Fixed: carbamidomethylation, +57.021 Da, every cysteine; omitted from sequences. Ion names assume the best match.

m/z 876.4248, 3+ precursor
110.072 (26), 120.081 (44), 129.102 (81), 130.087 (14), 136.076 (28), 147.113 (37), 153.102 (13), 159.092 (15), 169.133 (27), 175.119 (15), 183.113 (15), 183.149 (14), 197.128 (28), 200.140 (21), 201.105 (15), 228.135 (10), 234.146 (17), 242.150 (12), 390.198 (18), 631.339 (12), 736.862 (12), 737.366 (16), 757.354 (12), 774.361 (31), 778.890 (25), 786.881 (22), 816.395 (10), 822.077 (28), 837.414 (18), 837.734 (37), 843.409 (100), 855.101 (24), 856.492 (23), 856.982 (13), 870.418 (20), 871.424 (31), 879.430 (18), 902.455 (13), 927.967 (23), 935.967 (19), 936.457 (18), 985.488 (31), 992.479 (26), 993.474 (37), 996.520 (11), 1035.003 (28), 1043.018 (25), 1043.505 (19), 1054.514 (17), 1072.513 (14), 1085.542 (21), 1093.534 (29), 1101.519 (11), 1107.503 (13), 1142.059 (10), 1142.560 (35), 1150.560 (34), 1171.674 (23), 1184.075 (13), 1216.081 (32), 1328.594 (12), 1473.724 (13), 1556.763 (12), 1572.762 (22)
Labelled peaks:
147.11	y1
390.20	y4
631.34	y6
902.46	y8
1556.76	y13
778.89	y13^2
871.42	y15^2
927.97	y16^2
985.49	y17^2
1035.00	y18^2
1085.54	y19^2
1142.56	y20^2
1216.08	y21^2
843.41	y22^3
197.13	b2
129.10	y1-H2O
130.09	y1-NH3
1184.08	y21-CH4SO^2
1150.56	b11-H2O
169.13	a2
855.10	p-CH4SO^3
870.42	p-H2O^3
159.09	immonium W
Match: VPM(ox)NTVDLGQPIEEWRDLQGGEK
Chance of being right: 70%
Not ruled out: VPMNTVDLGQPIEEW(ox)RDLQGGEK (15%)
The fragments leave the site open.
Observed mass: 2626.253 Da

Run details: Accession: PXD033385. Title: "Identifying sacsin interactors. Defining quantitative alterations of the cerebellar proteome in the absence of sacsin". Organisms in this study: Homo sapiens and Mus musculus. Sample conditions: strain: C57BL/6; material: cerebellum; genotype: wild type; extract: whole tissue lysate (8 M urea); method: Orbitrap Exploris 480. Enzyme: trypsin. Fragmentation | HCD.